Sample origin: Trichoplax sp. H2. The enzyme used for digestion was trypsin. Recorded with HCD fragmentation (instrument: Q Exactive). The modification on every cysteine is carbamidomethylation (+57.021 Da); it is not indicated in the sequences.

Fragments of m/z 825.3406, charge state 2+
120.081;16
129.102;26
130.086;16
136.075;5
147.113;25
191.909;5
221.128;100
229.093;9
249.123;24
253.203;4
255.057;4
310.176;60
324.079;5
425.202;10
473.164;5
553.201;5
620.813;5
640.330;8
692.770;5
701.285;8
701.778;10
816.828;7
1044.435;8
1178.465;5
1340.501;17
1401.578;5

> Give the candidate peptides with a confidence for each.
TFNNEDCESKDYK, confident

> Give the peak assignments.
| m/z | ion |
|---|---|
| 120.081 | Imm-F |
| 129.102 | y1-H2O |
| 130.086 | y1-NH3 |
| 136.075 | Imm-Y |
| 147.113 | y1 |
| 221.128 | a2 |
| 229.093 | internal NN |
| 249.123 | b2 |
| 310.176 | y2 |
| 425.202 | y3 |
| 473.164 | internal NNED |
| 640.330 | y5 |
| 692.770 | y11-NH3++ |
| 701.285 | y11++ |
| 816.828 | parent-NH3++ |
| 1044.435 | y8 |
| 1340.501 | b11 |

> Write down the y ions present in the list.
y1, y2, y3, y5, y8 and y11.